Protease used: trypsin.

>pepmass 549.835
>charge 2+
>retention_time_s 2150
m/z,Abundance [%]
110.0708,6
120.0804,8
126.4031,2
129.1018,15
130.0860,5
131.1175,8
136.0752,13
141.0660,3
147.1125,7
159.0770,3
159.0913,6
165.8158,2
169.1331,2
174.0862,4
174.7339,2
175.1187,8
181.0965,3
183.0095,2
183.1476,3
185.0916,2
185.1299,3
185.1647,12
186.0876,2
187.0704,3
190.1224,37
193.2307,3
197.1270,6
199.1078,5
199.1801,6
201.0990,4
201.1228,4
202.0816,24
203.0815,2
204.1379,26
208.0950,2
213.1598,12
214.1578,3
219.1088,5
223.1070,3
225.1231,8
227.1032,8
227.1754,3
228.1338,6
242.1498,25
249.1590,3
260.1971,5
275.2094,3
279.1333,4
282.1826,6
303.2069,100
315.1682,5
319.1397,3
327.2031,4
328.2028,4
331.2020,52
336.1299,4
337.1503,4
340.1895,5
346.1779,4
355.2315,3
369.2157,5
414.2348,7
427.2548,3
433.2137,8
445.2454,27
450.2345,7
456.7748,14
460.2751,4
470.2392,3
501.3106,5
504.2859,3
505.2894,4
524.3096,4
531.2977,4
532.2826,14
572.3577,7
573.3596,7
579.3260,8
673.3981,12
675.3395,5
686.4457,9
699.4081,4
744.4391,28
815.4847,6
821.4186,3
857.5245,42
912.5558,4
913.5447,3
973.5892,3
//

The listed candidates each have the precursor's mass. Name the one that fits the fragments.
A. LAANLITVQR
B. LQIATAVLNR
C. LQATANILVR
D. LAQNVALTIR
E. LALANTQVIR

B
Matches (b and y ions) = 2 for A, 8 for B, 4 for C, 2 for D and 2 for E.

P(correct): 99%
Peak identities:
857.5245 → y8
744.4391 → y7
242.1498 → b2
673.3981 → y6
175.1187 → y1
225.1231 → b2-NH3
572.3577 → y5
501.3106 → y4
328.2028 → y6-H2O 2+
355.2315 → b3
214.1578 → a2